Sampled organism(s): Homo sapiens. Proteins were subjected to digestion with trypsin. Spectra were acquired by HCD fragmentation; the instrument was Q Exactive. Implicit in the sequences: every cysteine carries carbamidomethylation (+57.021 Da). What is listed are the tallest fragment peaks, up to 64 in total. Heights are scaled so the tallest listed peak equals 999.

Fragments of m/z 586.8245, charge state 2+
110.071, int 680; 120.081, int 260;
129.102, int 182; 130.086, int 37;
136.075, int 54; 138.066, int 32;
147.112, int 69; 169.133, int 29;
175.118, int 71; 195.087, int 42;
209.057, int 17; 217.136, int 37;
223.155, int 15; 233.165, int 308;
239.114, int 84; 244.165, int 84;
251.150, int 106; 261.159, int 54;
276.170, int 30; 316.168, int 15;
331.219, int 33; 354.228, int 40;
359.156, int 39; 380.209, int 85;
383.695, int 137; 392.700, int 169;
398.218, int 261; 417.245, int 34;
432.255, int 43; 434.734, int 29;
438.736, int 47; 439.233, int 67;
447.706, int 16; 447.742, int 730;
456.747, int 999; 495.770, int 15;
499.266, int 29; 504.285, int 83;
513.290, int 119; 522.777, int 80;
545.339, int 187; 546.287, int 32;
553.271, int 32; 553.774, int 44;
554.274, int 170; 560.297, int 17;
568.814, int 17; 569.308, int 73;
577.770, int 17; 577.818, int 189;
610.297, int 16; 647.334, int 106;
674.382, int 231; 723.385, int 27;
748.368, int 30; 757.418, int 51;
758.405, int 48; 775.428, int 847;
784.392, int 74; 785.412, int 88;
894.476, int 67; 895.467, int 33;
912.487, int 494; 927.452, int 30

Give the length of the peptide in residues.
It contains 9 residues.

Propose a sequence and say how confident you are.
* FLHTEIREK: confident

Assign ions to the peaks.
immonium H	110.071
immonium F	120.081
y1-H2O	129.102
y1-NH3	130.086
y1	147.112
internal LH-CO	223.155
a2	233.165
internal HT	239.114
internal LH	251.150
b2	261.159
b3-H2O	380.209
b3	398.218
y3	432.255
y7-H2O 2+	447.742
y7 2+	456.747
b4	499.266
y8-H2O 2+	504.285
y8 2+	513.290
y4	545.339
parent-H2O 2+	577.818
b5-H2O	610.297
y5	674.382
b6-H2O	723.385
y6-H2O	757.418
y6-NH3	758.405
y6	775.428
y7-H2O	894.476
y7-NH3	895.467
y7	912.487

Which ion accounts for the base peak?
What appears at m/z 456.747 is y7 2+, namely the last 7 residues (HTEIREK), charge 2+.